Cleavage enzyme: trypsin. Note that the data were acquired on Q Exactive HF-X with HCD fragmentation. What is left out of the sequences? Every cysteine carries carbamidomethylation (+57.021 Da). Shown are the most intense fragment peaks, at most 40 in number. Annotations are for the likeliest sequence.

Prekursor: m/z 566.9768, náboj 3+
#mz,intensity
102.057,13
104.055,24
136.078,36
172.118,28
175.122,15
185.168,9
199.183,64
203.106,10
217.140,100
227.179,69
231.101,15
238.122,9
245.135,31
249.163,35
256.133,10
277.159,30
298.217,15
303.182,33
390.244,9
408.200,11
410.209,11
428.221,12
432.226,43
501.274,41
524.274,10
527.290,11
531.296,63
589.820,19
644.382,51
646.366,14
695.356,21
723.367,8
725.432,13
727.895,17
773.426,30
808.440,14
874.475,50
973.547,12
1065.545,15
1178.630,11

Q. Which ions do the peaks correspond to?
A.
501.274  y4
695.356  y6 +GH
808.440  y7 +L
1065.545  y9 +EQ
1178.630  y10 +L
589.820  y10^2+
646.366  y11^2+ +L
727.895  y12^2+ +Y
245.135  b2 +ML
408.200  b3 +Y
524.274  y9-H2O^2+
217.140  a2
390.244  LYL internal
428.221  EQLG internal
102.057  imm E
104.055  imm M
136.078  imm Y

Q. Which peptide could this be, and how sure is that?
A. {"MLYLLEQLGHPEQK": 0.99}
Looks chimeric with: LLAPGTTAVTELVEQR [z=3] - y1 175.122, b2 227.179, b3 298.217, y2 303.182, y3 432.226, y4 531.296, y5 644.382, b8 725.432, y6 773.426, y7 874.475, y8 973.547